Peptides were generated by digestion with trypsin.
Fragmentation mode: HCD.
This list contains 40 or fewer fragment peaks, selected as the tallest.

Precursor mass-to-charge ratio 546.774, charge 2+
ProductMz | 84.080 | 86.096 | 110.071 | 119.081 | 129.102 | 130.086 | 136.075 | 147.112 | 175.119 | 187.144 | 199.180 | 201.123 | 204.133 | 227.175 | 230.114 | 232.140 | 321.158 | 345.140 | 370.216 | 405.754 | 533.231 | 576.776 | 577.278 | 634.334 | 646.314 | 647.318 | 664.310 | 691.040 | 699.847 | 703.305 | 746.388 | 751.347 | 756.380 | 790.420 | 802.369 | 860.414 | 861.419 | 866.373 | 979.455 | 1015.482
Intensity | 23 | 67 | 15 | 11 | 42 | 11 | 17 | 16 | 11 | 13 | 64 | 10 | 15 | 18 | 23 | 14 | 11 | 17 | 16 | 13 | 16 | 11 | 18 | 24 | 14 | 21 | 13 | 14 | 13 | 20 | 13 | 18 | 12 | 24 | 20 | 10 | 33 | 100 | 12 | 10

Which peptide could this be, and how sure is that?
IIDSSSDLDK
Posterior probability: 99%

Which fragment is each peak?
| m/z | ion |
|---|---|
| 84.080 | imm K-17 |
| 86.096 | imm L/I |
| 129.102 | y1-18 |
| 130.086 | y1-17 |
| 147.112 | y1 |
| 199.180 | a2 |
| 227.175 | b2 |
| 577.278 | y5 |
| 664.310 | y6 |
| 751.347 | y7 |
| 866.373 | y8 |
| 979.455 | y9 |

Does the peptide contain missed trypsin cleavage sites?
The peptide contains none.

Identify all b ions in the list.
b2.

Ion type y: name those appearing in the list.
y1, y5, y6, y7, y8 and y9.

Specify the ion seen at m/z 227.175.
The peak at m/z 227.175 is assigned to b2, which represents the first 2 residues (II), charge 1+.